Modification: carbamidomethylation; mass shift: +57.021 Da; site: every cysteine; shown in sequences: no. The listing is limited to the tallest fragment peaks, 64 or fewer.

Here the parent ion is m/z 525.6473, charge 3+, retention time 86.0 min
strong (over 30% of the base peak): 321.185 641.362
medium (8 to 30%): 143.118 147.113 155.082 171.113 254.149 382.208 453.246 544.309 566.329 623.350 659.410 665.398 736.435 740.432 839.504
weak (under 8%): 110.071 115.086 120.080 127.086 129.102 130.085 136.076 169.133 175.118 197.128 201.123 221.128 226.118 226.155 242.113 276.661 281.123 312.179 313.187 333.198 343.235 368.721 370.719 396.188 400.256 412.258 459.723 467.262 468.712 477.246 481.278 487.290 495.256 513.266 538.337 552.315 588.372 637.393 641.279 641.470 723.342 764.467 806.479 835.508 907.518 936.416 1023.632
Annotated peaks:
| m/z | ion |
|---|---|
| 127.086 | internal-PG-28 |
| 129.102 | y1-18 |
| 130.085 | y1-17 |
| 143.118 | a2 |
| 147.113 | y1 |
| 155.082 | internal-PG |
| 169.133 | internal-VP-28 |
| 171.113 | b2 |
| 197.128 | internal-VP |
| 226.118 | internal-APG |
| 242.113 | internal-PGS |
| 254.149 | internal-PGV |
| 312.179 | y7-18^2+ |
| 313.187 | internal-QAL |
| 321.185 | y7^2+ |
| 343.235 | y3 |
| 370.719 | y8^2+ |
| 382.208 | internal-PGVQ |
| 396.188 | internal-PGSGP |
| 400.256 | y4 |
| 412.258 | internal-VQAL |
| 453.246 | internal-PGVQA |
| 487.290 | y5 |
| 495.256 | internal-PGSGPV |
| 544.309 | y6 |
| 552.315 | b6 |
| 566.329 | internal-PGVQAL |
| 623.350 | b7 |
| 641.362 | y7 |
| 736.435 | b8 |
| 740.432 | y8 |
| 835.508 | b9 |
| 839.504 | y9 |
Proposed peptides:
- VAPGVQALVVPGSGPVK - secure, 98%
Modifications: none | Precursor mass error: +0.6 ppm | Backbone bonds with an ion: 11 of 16 | Species: Escherichia coli

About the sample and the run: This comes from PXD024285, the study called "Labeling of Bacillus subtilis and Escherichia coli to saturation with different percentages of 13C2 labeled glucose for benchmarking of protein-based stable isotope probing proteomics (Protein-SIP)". Species in the dataset: Escherichia coli and Bacillus subtilis subsp. subtilis 6051-HGW. Cell pellets lysed in SDS/DTT buffer at 95 °C, FASP tryptic digestion; 400-800 ng peptides on C18 precolumn and 50 cm PepMap C18 column, 140 min gradient, Q Exactive Plus, MS1 resolution 70,000, data-dependent MS/MS. Digestion of the proteins employed trypsin. Fragmentation by HCD; spectra measured on Q Exactive Plus.